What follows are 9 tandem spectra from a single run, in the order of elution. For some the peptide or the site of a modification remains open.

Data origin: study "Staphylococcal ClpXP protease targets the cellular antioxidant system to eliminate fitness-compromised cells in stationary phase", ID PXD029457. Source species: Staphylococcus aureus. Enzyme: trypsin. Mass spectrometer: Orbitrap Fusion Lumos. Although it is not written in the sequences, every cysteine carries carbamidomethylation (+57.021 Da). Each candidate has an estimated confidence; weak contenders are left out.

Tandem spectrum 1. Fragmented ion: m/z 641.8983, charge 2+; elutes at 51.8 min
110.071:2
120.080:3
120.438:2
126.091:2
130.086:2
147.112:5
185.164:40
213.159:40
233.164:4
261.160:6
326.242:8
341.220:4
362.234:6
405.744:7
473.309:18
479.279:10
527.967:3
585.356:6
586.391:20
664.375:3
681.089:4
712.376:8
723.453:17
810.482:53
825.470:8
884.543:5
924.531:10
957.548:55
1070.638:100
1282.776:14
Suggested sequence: IVLFSHLGK[+42.0106]VK
Confidence in the match: 85%
Calculated monoisotopic mass: 1281.7809 Da
Cleavages seen: 8 of 10
Neutral mass: 1281.782 Da
Annotation:
110.071:2 (H immonium)
120.080:3 (F immonium)
120.438:2 (n/a)
126.091:2 (K(ac)-NH3 immonium)
130.086:2 (y1-NH3)
147.112:5 (y1)
185.164:40 (a2)
213.159:40 (b2)
233.164:4 (internal LF-CO)
261.160:6 (internal LF)
326.242:8 (b3)
341.220:4 (internal LGK[+42.0106])
362.234:6 (y6++)
405.744:7 (b7++)
473.309:18 (b4)
479.279:10 (y8++)
527.967:3 (n/a)
585.356:6 (y10++)
586.391:20 (y5)
664.375:3 (n/a)
681.089:4 (n/a)
712.376:8 (n/a)
723.453:17 (y6)
810.482:53 (b7)
825.470:8 (n/a)
884.543:5 (n/a)
924.531:10 (n/a)
957.548:55 (y8)
1070.638:100 (y9)
1282.776:14 (p)

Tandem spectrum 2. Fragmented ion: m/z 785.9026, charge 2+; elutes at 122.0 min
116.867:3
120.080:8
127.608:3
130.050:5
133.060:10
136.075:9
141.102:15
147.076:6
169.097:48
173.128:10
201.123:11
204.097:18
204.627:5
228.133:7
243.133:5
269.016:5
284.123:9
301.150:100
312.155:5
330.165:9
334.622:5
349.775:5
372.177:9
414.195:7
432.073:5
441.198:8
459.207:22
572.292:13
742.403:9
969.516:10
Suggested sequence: SIEEIVANLDSVPAN
Confidence in the match: 99%
Calculated monoisotopic mass: 1569.7886 Da
Cleavages seen: 9 of 14
Source protein: Superoxide dismutase [Mn/Fe] 1 (sodA, P0A0J1)
Neutral mass: 1569.791 Da
Annotation:
116.867:3 (n/a)
120.080:8 (n/a)
127.608:3 (n/a)
130.050:5 (n/a)
133.060:10 (y1)
136.075:9 (n/a)
141.102:15 (internal PA-CO)
147.076:6 (n/a)
169.097:48 (internal PA)
173.128:10 (a2)
201.123:11 (b2)
204.097:18 (y2)
204.627:5 (n/a)
228.133:7 (internal NL)
243.133:5 (internal IE)
269.016:5 (n/a)
284.123:9 (y3-NH3)
301.150:100 (y3)
312.155:5 (b3-H2O)
330.165:9 (b3)
334.622:5 (n/a)
349.775:5 (n/a)
372.177:9 (internal IEE)
414.195:7 (internal ANLD)
432.073:5 (n/a)
441.198:8 (b4-H2O)
459.207:22 (b4)
572.292:13 (b5)
742.403:9 (b7)
969.516:10 (b9)

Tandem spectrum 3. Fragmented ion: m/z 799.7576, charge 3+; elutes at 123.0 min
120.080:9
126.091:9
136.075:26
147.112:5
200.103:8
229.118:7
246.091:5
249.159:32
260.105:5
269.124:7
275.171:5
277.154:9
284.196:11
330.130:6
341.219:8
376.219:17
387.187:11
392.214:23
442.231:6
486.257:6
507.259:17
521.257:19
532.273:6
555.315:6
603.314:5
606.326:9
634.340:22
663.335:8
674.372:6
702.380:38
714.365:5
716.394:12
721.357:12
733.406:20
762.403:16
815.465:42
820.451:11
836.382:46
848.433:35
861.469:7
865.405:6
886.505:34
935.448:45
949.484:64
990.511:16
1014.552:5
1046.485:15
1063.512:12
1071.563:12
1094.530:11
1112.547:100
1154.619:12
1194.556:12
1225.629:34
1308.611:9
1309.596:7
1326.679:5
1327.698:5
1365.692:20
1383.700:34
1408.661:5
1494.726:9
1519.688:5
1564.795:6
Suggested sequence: LK[+42.0106]GVDFLAQGTLYTDVIESGTK
Confidence in the match: 60%
Other candidates: [+42.0106]-LKGVDFLAQGTLYTDVIESGTK, 30%
Source protein: GMP synthase [glutamine-hydrolyzing] (guaA, P64296)
Neutral mass: 2396.251 Da
Annotation, assuming the first:
120.080:9 (F immonium)
126.091:9 (K(ac)-NH3 immonium)
136.075:26 (Y immonium)
147.112:5 (y1)
200.103:8 (internal AQ)
229.118:7 (n/a)
246.091:5 (n/a)
249.159:32 (internal LY-CO)
260.105:5 (n/a)
269.124:7 (n/a)
275.171:5 (n/a)
277.154:9 (internal LY)
284.196:11 (b2)
330.130:6 (n/a)
341.219:8 (b3)
376.219:17 (n/a)
387.187:11 (internal IESG)
392.214:23 (y4)
442.231:6 (internal K[+42.0106]GVD)
486.257:6 (n/a)
507.259:17 (n/a)
521.257:19 (y5)
532.273:6 (n/a)
555.315:6 (b5)
603.314:5 (n/a)
606.326:9 (n/a)
634.340:22 (y6)
663.335:8 (n/a)
674.372:6 (n/a)
702.380:38 (b6)
714.365:5 (n/a)
716.394:12 (n/a)
721.357:12 (n/a)
733.406:20 (y7)
762.403:16 (n/a)
815.465:42 (b7)
820.451:11 (n/a)
836.382:46 (n/a)
848.433:35 (y8)
861.469:7 (n/a)
865.405:6 (n/a)
886.505:34 (b8)
935.448:45 (n/a)
949.484:64 (y9)
990.511:16 (n/a)
1014.552:5 (b9)
1046.485:15 (n/a)
1063.512:12 (n/a)
1071.563:12 (n/a)
1094.530:11 (y10-H2O)
1112.547:100 (y10)
1154.619:12 (b11-H2O)
1194.556:12 (n/a)
1225.629:34 (y11)
1308.611:9 (n/a)
1309.596:7 (n/a)
1326.679:5 (y12)
1327.698:5 (n/a)
1365.692:20 (y13-H2O)
1383.700:34 (y13)
1408.661:5 (n/a)
1494.726:9 (y14-NH3)
1519.688:5 (n/a)
1564.795:6 (y15-H2O)

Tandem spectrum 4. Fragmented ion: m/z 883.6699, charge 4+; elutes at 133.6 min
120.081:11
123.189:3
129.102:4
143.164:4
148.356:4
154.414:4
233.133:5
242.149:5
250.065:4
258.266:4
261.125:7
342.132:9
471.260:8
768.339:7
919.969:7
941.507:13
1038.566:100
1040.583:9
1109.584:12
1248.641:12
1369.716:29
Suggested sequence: M[+15.9949]FASSLDAMFNDLTPDEIFPYAPPQGIEELR with an M+1 precursor
Confidence in the match: 40%
Other candidates: MFASSLDAM[+15.9949]FNDLTPDEIFPYAPPQGIEELR with an M+1 precursor, 20%
Neutral mass: 3530.650 Da (M+1 peak)
Annotation, assuming the first:
120.081:11 (F immonium)
123.189:3 (n/a)
129.102:4 (n/a)
143.164:4 (n/a)
148.356:4 (n/a)
154.414:4 (n/a)
233.133:5 (n/a)
242.149:5 (n/a)
250.065:4 (n/a)
258.266:4 (n/a)
261.125:7 (internal PY)
342.132:9 (internal PDE)
471.260:8 (y8++)
768.339:7 (n/a)
919.969:7 (n/a)
941.507:13 (y8)
1038.566:100 (y9)
1040.583:9 (n/a)
1109.584:12 (y10)
1248.641:12 (n/a)
1369.716:29 (y12)

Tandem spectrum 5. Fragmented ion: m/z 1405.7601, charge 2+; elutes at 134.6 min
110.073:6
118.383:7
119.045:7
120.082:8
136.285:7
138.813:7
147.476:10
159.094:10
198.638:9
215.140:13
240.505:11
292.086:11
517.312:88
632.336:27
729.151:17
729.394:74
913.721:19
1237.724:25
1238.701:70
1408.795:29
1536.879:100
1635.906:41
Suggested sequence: ELELFTNSQLVGAGLPLWLPN[+0.9840]GATIR
Confidence in the match: 90%
Calculated monoisotopic mass: 2809.5014 Da
Cleavages seen: 7 of 25
Source protein: Threonine--tRNA ligase (thrS, P67584)
Neutral mass: 2809.506 Da
Annotation:
110.073:6 (n/a)
118.383:7 (n/a)
119.045:7 (n/a)
120.082:8 (F immonium)
136.285:7 (n/a)
138.813:7 (n/a)
147.476:10 (n/a)
159.094:10 (W immonium)
198.638:9 (n/a)
215.140:13 (a2)
240.505:11 (n/a)
292.086:11 (n/a)
517.312:88 (y5)
632.336:27 (b5)
729.151:17 (n/a)
729.394:74 (y7)
913.721:19 (n/a)
1237.724:25 (n/a)
1238.701:70 (y11)
1408.795:29 (y13)
1536.879:100 (y15)
1635.906:41 (y16)

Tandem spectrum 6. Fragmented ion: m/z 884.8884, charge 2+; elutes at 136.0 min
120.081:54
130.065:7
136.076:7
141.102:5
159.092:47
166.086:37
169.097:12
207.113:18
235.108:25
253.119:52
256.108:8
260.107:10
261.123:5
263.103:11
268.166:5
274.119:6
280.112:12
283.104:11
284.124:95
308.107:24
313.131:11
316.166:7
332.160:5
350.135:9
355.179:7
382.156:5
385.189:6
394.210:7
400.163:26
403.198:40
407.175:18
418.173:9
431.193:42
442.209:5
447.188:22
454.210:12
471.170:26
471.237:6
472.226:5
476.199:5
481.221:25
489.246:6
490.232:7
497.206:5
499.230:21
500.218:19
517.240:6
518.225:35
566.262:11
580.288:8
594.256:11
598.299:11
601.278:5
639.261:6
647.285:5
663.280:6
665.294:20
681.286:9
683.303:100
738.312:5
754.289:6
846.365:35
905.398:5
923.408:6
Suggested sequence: GSWSVVCFYPADFSF
Confidence in the match: 90%
Calculated monoisotopic mass: 1767.7603 Da
Cleavages seen: 6 of 14
Source protein: Alkyl hydroperoxide reductase C (ahpC, P0A0B5)
Neutral mass: 1767.762 Da
Annotation:
120.081:54 (F immonium)
130.065:7 (n/a)
136.076:7 (Y immonium)
141.102:5 (internal PA-CO)
159.092:47 (W immonium)
166.086:37 (y1)
169.097:12 (internal PA)
207.113:18 (n/a)
235.108:25 (y2-H2O)
253.119:52 (y2)
256.108:8 (internal SW-H2O)
260.107:10 (internal VC)
261.123:5 (internal YP)
263.103:11 (internal DF)
268.166:5 (n/a)
274.119:6 (internal SW)
280.112:12 (internal CF-CO)
283.104:11 (n/a)
284.124:95 (internal PAD)
308.107:24 (internal CF)
313.131:11 (b3-H2O)
316.166:7 (n/a)
332.160:5 (internal YPA)
350.135:9 (internal DFS)
355.179:7 (n/a)
382.156:5 (n/a)
385.189:6 (n/a)
394.210:7 (n/a)
400.163:26 (b4-H2O)
403.198:40 (n/a)
407.175:18 (internal VCF)
418.173:9 (b4)
431.193:42 (internal PADF)
442.209:5 (n/a)
447.188:22 (internal YPAD)
454.210:12 (n/a)
471.170:26 (internal CFY)
471.237:6 (n/a)
472.226:5 (n/a)
476.199:5 (n/a)
481.221:25 (n/a)
489.246:6 (a5)
490.232:7 (n/a)
497.206:5 (y4-H2O)
499.230:21 (b5-H2O)
500.218:19 (n/a)
517.240:6 (b5)
518.225:35 (internal PADFS)
566.262:11 (n/a)
580.288:8 (n/a)
594.256:11 (n/a)
598.299:11 (b6-H2O)
601.278:5 (n/a)
639.261:6 (n/a)
647.285:5 (n/a)
663.280:6 (n/a)
665.294:20 (y6-H2O)
681.286:9 (n/a)
683.303:100 (y6)
738.312:5 (n/a)
754.289:6 (n/a)
846.365:35 (y7)
905.398:5 (b8-H2O)
923.408:6 (b8)

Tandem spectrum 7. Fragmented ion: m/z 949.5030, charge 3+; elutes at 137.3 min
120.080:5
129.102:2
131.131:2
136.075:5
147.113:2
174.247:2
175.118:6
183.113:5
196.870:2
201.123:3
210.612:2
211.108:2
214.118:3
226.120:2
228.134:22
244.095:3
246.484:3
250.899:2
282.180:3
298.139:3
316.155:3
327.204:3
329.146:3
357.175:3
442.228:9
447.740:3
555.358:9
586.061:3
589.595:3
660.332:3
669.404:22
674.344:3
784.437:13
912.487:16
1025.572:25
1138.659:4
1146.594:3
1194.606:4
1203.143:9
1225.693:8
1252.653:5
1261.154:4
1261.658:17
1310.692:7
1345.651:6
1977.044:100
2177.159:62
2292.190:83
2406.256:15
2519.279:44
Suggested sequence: LNVDIDSLPLQDLYSIIQDNPGLLR with a sodium ion in place of a proton (+21.982 Da); the site is not settled
Confidence in the match: 90%
Source protein: Global transcriptional regulator Spx (spx, P60378)
Neutral mass: 2845.487 Da
Annotation:
120.080:5 (n/a)
129.102:2 (n/a)
131.131:2 (n/a)
136.075:5 (Y immonium)
147.113:2 (n/a)
174.247:2 (n/a)
175.118:6 (y1)
183.113:5 (internal SL-H2O)
196.870:2 (n/a)
201.123:3 (internal SL)
210.612:2 (n/a)
211.108:2 (b2-NH3)
214.118:3 (internal NV)
226.120:2 (n/a)
228.134:22 (b2)
244.095:3 (internal QD)
246.484:3 (n/a)
250.899:2 (n/a)
282.180:3 (n/a)
298.139:3 (n/a)
316.155:3 (n/a)
327.204:3 (b3)
329.146:3 (internal NVD)
357.175:3 (internal IQD)
442.228:9 (b4)
447.740:3 (y8-H2O++)
555.358:9 (y5)
586.061:3 (n/a)
589.595:3 (n/a)
660.332:3 (n/a)
669.404:22 (y6)
674.344:3 (n/a)
784.437:13 (y7)
912.487:16 (y8)
1025.572:25 (y9)
1138.659:4 (y10)
1146.594:3 (y20++)
1194.606:4 (y21-NH3++)
1203.143:9 (y21++)
1225.693:8 (y11)
1252.653:5 (n/a)
1261.154:4 (n/a)
1261.658:17 (n/a)
1310.692:7 (n/a)
1345.651:6 (b12)
1977.044:100 (y17)
2177.159:62 (y19)
2292.190:83 (y20)
2406.256:15 (n/a)
2519.279:44 (n/a)

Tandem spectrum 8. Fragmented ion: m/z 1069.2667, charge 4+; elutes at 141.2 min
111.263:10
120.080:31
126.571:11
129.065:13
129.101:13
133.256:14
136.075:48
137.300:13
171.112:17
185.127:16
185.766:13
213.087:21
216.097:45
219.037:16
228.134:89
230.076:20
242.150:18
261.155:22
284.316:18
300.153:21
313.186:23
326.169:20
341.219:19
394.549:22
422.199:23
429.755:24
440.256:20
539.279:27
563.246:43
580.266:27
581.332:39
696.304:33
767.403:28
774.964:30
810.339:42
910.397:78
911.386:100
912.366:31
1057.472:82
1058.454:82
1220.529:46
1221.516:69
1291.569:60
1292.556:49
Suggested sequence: GAVINTPDLIAAVNDGTLLGAAIDTYENEAAYFTNDW[+31.9898]TNK
Confidence in the match: 40%
Neutral mass: 4273.038 Da
Annotation:
111.263:10 (n/a)
120.080:31 (F immonium)
126.571:11 (n/a)
129.065:13 (b2)
129.101:13 (y1-H2O)
133.256:14 (n/a)
136.075:48 (Y immonium)
137.300:13 (n/a)
171.112:17 (n/a)
185.127:16 (n/a)
185.766:13 (n/a)
213.087:21 (n/a)
216.097:45 (n/a)
219.037:16 (n/a)
228.134:89 (b3)
230.076:20 (n/a)
242.150:18 (internal AAV)
261.155:22 (y2)
284.316:18 (n/a)
300.153:21 (internal AID)
313.186:23 (internal LGAA)
326.169:20 (internal PDL)
341.219:19 (b4)
394.549:22 (n/a)
422.199:23 (n/a)
429.755:24 (n/a)
440.256:20 (n/a)
539.279:27 (b6-NH3)
563.246:43 (y4-NH3)
580.266:27 (y4)
581.332:39 (internal PDLIAA)
696.304:33 (n/a)
767.403:28 (n/a)
774.964:30 (n/a)
810.339:42 (n/a)
910.397:78 (y7)
911.386:100 (n/a)
912.366:31 (n/a)
1057.472:82 (y8)
1058.454:82 (n/a)
1220.529:46 (y9)
1221.516:69 (n/a)
1291.569:60 (y10)
1292.556:49 (n/a)

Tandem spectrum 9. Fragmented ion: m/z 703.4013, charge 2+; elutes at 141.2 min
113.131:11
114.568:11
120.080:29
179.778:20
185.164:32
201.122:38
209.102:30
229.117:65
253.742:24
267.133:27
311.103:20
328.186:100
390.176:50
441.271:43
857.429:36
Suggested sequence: DIVLIGAGVLSTTF
Confidence in the match: 90%
Calculated monoisotopic mass: 1404.7864 Da
Cleavages seen: 4 of 13
Source protein: Probable malate:quinone oxidoreductase 2 (mqo2, P65424)
Neutral mass: 1404.788 Da
Annotation:
113.131:11 (n/a)
114.568:11 (n/a)
120.080:29 (F immonium)
179.778:20 (n/a)
185.164:32 (n/a)
201.122:38 (a2)
209.102:30 (n/a)
229.117:65 (b2)
253.742:24 (n/a)
267.133:27 (y2)
311.103:20 (n/a)
328.186:100 (b3)
390.176:50 (n/a)
441.271:43 (b4)
857.429:36 (n/a)